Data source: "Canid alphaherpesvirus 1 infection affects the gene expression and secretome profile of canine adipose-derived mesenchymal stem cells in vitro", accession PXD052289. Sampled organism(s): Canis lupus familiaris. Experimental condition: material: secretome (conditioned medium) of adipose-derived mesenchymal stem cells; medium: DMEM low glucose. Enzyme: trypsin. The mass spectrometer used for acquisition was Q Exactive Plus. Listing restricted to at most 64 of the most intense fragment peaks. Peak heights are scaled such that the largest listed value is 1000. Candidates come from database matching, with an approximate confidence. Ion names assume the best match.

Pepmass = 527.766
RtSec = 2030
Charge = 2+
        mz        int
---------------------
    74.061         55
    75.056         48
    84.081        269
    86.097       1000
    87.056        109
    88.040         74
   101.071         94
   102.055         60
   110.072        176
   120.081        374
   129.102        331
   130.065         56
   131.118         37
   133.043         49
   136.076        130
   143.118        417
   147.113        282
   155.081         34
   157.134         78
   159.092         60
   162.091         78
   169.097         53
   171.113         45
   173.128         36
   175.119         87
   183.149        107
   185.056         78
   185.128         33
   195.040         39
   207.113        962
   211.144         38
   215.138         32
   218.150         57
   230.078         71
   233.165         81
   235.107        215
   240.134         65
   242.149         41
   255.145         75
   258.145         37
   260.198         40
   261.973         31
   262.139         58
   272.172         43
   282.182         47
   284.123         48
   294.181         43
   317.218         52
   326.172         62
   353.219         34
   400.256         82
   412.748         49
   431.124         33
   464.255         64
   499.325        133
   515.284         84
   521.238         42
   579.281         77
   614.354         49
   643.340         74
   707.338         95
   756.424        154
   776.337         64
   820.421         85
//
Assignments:
* 84.081 = immonium K-NH3
* 86.097 = immonium L/I
* 88.040 = immonium D
* 101.071 = immonium Q
* 120.081 = immonium F
* 129.102 = y1-H2O
* 143.118 = int. GL-CO
* 147.113 = y1
* 171.113 = int. GL
* 207.113 = a2
* 235.107 = b2
* 242.149 = int. LQ
* 260.198 = y2
* 317.218 = y3
* 400.256 = y4-CH4SO
* 464.255 = y4
* 515.284 = y5-CH4SO
* 579.281 = y5
* 643.340 = y6-CH4SO
* 707.338 = y6
* 756.424 = y7-CH4SO
* 820.421 = y7
Best match: SFLQDM[+15.9949]GLK
Confidence: almost certain
Modified residues: oxidation on M6
Formula: C46H75N11O15S
Intensity explained: 65%
Bond coverage: 7 of 8
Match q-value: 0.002
Protein's organism: Bos taurus
Order not fixed by the main ion series: S1-F2